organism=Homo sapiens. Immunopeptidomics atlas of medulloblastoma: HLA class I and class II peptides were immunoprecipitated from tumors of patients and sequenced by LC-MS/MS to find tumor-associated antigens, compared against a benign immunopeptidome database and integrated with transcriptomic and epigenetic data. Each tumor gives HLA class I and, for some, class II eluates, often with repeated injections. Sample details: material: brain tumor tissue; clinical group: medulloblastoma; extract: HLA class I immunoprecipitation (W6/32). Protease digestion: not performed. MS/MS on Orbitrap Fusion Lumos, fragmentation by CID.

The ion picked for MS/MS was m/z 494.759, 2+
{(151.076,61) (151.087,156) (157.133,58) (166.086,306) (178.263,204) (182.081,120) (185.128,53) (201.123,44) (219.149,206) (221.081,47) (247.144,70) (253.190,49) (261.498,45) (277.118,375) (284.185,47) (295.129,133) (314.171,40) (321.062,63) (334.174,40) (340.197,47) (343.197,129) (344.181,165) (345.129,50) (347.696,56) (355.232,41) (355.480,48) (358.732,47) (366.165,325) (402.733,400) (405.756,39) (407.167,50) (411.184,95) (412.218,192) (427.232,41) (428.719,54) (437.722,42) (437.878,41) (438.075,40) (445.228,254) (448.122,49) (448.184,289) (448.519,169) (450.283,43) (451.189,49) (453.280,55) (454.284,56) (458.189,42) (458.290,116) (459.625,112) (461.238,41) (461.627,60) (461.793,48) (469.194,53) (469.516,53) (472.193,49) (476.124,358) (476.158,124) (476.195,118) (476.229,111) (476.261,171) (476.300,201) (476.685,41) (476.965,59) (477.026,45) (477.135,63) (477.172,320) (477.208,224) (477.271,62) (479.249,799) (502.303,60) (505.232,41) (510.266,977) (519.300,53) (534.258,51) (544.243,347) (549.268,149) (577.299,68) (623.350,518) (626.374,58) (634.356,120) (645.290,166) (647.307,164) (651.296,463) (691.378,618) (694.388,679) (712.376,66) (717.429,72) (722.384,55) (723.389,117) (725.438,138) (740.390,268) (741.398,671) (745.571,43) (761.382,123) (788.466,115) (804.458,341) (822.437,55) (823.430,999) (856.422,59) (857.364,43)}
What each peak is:
  166.086 y1
  295.129 y2
  366.165 y3
  479.249 y4
  761.382 y7
  510.266 b5
  623.350 b6
  694.388 b7
  823.430 b8
  277.118 y2-H2O
  461.238 y4-H2O
  647.307 y6-NH3
  314.171 internal LAE
Leading candidate: VQPGQLAEF (near certain)
Mods: none | Chemical formula: C45H69N11O14 | Calculated mass: 987.5025 Da | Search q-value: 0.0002 | From protein: Basement membrane-specific heparan sulfate proteoglycan core protein (HSPG2, P98160) | Protein positions: 1877-1885 | Organism: Homo sapiens | Neutral mass: 987.503 Da | Residues whose order the peaks leave open: V1-Q2, P3-Q5
Probably co-isolated: VFDTAIAHL [z=2] - b2 247.144, y3 340.197, y4 453.280, b5 534.258, y7 740.390